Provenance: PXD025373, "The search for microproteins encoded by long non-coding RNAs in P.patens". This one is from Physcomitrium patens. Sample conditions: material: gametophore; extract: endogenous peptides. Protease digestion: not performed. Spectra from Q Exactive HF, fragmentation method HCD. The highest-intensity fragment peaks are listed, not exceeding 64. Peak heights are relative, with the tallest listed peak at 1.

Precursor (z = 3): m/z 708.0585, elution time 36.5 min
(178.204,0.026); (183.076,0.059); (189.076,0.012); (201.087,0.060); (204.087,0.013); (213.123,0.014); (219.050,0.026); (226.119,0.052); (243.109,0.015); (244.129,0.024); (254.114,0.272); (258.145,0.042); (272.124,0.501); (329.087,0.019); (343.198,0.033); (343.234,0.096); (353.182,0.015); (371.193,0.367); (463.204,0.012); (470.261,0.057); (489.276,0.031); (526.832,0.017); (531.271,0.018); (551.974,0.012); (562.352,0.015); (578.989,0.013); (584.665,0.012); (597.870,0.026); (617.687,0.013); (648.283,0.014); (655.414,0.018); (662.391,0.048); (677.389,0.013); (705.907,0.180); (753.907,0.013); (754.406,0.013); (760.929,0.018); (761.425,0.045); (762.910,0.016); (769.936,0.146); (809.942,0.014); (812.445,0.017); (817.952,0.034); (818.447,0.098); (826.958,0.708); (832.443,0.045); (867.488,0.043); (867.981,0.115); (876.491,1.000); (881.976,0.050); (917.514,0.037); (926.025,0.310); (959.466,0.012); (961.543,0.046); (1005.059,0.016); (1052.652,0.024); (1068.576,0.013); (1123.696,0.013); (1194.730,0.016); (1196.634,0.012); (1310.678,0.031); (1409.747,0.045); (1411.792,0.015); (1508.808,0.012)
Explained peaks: 343.234 is y3 +PVK | 655.414 is y6 +PSK | 1052.652 is y10 | 526.832 is y10 2+ | 1123.696 is y11 +A | 562.352 is y11 2+ | 1194.730 is y12 +A | 597.870 is y12 2+ | 662.391 is y13 2+ +E | 705.907 is y14 2+ +S | 769.936 is y15 2+ +Q | 826.958 is y16 2+ +N | 876.491 is y17 2+ +V | 926.025 is y18 2+ +V | 617.687 is y18 3+ | 961.543 is y19 2+ +A | 1005.059 is y20 2+ +S | 201.087 is b2 +(ac)-AS | 272.124 is b3 +A | 371.193 is b4 +V | 470.261 is b5 +V | 760.929 is y15-H2O 2+ | 761.425 is y15-NH3 2+ | 817.952 is y16-H2O 2+ | 818.447 is y16-NH3 2+ | 867.488 is y17-H2O 2+ | 867.981 is y17-NH3 2+ | 917.514 is y18-NH3 2+ | 183.076 is b2-H2O | 254.114 is b3-H2O | 353.182 is b4-H2O | 244.129 is a3 | 343.198 is a4 | 243.109 is NQ internal | 258.145 is SAV internal
Peptide matches:
1) (ac)-ASAVVNQSEAAAVRAPSKPVK (prob. 0.99)
Chemical formula: C91H156N28O30
Share of listed intensity explained: 88%
Stretches of unproven order: A12-A15, P16-K18, P19-K21